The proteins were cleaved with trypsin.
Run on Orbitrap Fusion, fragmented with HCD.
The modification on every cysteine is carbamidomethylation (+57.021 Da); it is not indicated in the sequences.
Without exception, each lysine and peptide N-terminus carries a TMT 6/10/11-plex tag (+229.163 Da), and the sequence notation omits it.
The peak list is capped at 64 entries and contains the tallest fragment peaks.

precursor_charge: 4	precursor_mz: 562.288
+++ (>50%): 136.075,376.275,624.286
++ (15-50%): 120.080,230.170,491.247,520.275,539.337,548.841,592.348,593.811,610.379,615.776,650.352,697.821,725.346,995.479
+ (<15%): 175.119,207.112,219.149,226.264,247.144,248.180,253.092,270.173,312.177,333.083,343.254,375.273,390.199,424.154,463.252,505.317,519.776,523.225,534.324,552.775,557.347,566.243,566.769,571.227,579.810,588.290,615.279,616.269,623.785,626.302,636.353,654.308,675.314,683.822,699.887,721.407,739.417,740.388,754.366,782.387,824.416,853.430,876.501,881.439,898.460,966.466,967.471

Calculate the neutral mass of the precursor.
With 1.00728 as the proton mass, (m/z − 1.00728) × 4 = 2245.123 Da.

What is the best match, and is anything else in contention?
CTYAVGNHDFIEAYK (confident)

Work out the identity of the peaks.
| m/z | ion |
|---|---|
| 120.080 | F immonium |
| 136.075 | Y immonium |
| 230.170 | intact tag |
| 253.092 | internal-HD |
| 270.173 | y2++ |
| 376.275 | y1 |
| 390.199 | b1 |
| 424.154 | internal-GNHD |
| 463.252 | a2 |
| 491.247 | b2 |
| 539.337 | y2 |
| 566.769 | b8++ |
| 610.379 | y3 |
| 615.279 | b9-H2O++ |
| 615.776 | b9-NH3++ |
| 624.286 | b9++ |
| 654.308 | b3 |
| 697.821 | b10++ |
| 721.407 | y4-H2O |
| 725.346 | b4 |
| 739.417 | y4 |
| 754.366 | b11++ |
| 824.416 | b5 |
| 881.439 | b6 |
| 995.479 | b7 |

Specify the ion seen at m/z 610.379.
m/z 610.379 is labelled y3, which refers to the last 3 residues (AYK), charge 1+.

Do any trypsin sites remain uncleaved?
Zero.

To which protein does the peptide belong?
PCI domain-containing protein 2 (PCID2, Q5JVF3), residues 68 to 82.